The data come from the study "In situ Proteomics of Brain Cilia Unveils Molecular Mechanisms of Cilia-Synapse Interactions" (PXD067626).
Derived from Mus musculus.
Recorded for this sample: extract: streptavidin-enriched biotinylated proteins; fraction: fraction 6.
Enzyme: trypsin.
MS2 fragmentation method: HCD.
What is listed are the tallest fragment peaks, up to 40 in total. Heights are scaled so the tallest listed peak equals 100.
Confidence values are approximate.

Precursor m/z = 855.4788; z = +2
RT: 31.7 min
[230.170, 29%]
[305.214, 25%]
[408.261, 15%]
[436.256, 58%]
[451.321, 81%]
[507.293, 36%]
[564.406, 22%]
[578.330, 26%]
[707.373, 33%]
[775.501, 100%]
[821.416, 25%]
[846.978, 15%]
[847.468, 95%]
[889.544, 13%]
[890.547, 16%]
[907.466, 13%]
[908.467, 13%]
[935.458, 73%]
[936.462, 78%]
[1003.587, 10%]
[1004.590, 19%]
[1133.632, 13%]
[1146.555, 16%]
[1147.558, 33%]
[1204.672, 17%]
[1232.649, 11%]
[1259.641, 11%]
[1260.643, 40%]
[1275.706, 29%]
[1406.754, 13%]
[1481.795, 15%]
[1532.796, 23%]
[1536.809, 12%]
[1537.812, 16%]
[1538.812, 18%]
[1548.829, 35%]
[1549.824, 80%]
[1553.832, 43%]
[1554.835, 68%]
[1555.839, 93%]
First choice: (+304.21)-MAAENNPNIK(+304.21)
Reliability: confident
PTMs: a TMTpro tag on the N-terminus and a TMTpro tag on K10 | Chemical formula: C61[13C]14H126N16[15N]4O22S | Precursor error: +0.2 ppm | Backbone bonds with an ion: 8 of 9 | Precursor neutral mass: 1708.943 Da | Stretches of unproven order: P7-N8
Assigned peaks:
cleaved tag 305.214
a1 408.261
b1 436.256
y1 451.321
b2 507.293
y2 564.406
b3 578.330
b4 707.373
y4 775.501
b5 821.416
y5 889.544
a6 907.466
a6 M+1 908.467
b6 935.458
b6 M+1 936.462
y6 1003.587
b8 1146.555
b9 1259.641